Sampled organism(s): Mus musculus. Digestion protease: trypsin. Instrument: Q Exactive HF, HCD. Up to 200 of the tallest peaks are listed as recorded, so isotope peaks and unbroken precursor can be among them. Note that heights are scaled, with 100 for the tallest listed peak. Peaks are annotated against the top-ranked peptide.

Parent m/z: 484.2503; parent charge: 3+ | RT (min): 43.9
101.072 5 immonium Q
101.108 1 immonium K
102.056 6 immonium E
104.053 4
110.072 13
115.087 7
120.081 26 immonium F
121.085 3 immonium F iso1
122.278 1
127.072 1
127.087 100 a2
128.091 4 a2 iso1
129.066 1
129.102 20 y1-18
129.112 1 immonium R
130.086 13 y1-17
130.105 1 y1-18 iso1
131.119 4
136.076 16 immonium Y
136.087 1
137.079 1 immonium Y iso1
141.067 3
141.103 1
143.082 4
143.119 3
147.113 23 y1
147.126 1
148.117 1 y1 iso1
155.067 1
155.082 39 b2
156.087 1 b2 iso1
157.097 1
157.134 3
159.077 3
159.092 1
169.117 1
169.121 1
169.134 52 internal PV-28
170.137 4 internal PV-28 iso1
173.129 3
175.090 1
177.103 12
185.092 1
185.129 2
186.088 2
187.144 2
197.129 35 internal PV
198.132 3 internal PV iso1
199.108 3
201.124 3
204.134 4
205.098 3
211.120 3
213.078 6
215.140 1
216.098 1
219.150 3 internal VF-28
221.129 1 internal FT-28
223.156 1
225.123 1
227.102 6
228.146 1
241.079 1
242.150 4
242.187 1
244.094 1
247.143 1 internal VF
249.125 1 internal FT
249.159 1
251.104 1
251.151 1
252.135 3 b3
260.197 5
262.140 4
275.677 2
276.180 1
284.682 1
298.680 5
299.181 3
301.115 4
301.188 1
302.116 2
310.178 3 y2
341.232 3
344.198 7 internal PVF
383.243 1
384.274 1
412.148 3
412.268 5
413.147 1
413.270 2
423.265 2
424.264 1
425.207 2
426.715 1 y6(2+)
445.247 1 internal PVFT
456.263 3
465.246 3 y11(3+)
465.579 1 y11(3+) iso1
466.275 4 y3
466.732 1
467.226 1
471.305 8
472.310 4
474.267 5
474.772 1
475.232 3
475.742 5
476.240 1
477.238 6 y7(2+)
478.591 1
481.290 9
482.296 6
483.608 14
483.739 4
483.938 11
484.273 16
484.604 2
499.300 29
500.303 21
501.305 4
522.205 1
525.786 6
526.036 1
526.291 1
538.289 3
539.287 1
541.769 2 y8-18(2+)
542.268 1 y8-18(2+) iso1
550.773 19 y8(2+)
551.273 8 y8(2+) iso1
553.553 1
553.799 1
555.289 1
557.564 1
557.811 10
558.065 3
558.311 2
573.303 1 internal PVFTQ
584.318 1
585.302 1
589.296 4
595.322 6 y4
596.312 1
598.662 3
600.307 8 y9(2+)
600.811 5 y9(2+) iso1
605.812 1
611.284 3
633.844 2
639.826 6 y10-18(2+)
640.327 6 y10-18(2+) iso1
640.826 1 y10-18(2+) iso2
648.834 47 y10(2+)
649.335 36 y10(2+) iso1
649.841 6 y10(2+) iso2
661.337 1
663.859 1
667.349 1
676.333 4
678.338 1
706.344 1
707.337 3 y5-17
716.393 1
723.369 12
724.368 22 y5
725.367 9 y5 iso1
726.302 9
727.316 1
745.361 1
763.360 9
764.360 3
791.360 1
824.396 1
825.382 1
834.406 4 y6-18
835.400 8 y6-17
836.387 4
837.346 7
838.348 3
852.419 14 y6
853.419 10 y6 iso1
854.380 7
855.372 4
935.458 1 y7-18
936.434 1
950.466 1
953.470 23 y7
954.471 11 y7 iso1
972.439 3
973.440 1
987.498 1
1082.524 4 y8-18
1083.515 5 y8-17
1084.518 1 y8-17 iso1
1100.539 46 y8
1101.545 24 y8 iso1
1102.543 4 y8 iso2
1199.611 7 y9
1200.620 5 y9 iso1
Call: GPPVFTQEERYK 0.99
Mods: none
Molecular formula: C66H99N17O20
Calculated monoisotopic mass: 1449.7252 Da
Mass error: +2.6 ppm
Matched intensity: 62%
Bonds covered: 11 of 11
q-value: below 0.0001
Precursor neutral mass: 1449.729 Da
Order taken from the database: none